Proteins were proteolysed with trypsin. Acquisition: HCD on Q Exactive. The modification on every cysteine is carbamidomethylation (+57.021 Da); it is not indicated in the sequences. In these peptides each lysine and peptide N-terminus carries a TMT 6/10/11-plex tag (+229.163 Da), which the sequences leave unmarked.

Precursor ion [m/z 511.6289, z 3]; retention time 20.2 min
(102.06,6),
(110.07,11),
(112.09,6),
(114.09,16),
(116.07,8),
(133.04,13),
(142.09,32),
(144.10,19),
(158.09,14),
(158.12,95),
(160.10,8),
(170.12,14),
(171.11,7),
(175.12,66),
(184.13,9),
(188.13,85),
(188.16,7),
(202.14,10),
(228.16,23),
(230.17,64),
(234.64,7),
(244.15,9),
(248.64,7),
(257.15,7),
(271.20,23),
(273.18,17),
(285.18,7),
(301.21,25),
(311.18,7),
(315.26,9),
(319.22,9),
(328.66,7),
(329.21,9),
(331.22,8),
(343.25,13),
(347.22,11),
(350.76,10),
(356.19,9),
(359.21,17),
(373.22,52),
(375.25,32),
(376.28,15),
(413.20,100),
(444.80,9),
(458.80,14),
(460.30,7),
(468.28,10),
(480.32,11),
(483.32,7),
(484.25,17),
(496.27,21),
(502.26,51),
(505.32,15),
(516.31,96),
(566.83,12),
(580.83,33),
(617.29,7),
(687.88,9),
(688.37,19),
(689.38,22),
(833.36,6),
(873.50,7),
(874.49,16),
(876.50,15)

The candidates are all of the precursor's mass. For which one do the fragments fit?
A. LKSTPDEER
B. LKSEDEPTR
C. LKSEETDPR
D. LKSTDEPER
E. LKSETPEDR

B, that is, LKSEDEPTR.

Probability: 0.99
Assigned peaks: 102.06 E immonium, 112.09 R-NH3 immonium, 158.09 y1-NH3, 175.12 y1, 230.17 intact tag, 315.26 a1, 343.25 b1, 350.76 b2^2+, 356.19 y3-NH3, 373.22 y3, 458.80 b4^2+, 484.25 y4-H2O, 502.26 y4, 516.31 b5^2+, 580.83 b6^2+, 617.29 y5, 833.36 y7